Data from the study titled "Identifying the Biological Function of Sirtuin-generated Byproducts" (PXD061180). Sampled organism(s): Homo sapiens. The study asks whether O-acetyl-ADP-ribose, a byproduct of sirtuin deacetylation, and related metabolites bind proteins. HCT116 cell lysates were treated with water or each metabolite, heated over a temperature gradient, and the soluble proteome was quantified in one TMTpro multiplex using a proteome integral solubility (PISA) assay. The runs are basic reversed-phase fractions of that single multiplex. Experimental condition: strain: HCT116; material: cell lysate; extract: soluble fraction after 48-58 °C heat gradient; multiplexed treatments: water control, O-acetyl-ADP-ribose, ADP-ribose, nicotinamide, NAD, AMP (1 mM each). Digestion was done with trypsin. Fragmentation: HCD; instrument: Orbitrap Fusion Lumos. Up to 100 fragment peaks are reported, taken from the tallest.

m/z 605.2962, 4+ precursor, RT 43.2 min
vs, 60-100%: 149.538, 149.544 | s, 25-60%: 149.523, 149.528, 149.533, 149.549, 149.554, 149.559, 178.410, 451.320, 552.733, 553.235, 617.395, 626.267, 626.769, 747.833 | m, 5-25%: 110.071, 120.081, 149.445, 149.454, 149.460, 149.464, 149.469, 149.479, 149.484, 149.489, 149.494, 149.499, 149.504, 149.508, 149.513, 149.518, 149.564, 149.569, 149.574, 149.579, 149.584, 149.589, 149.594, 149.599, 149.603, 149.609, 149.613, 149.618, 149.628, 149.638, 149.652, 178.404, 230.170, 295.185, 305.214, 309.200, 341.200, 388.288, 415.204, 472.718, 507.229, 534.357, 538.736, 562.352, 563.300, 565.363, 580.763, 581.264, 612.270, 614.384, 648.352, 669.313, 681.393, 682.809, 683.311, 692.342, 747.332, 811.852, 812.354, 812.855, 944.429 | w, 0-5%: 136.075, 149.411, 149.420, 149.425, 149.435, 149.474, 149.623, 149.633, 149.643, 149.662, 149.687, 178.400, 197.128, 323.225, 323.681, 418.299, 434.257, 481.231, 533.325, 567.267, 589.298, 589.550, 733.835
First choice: (tmtpro)-EEEHDC(cam)FLEEIMTK(tmtpro)
Conf.: 0.90
Not ruled out: nothing close
Modified residues: a TMTpro tag on the N-terminus, carbamidomethylation on C6 and a TMTpro tag on K14 | Backbone bonds with an ion: 11 of 13 | From protein: Inosine-5'-monophosphate dehydrogenase 2 (IMPDH2, P12268) | Protein positions: 168-181 | Species: Homo sapiens | Neutral mass: 2417.156 Da | Order not fixed by the main ion series: I11-T13
Fragment ions: 110.071 = H immonium, 120.081 = F immonium, 305.214 = whole tag, 415.204 = b4²⁺, 434.257 = b1, 451.320 = y1, 472.718 = b5²⁺, 534.357 = y2-H2O, 552.733 = b6²⁺, 553.235 = b6²⁺ isotope, 563.300 = b2, 626.267 = b7²⁺, 626.769 = b7²⁺ isotope, 682.809 = b8²⁺, 683.311 = b8²⁺ isotope, 692.342 = b3, 747.332 = b9²⁺, 811.852 = b10²⁺, 812.354 = b10²⁺ isotope, 812.855 = b10²⁺ 2nd isotope, 944.429 = b5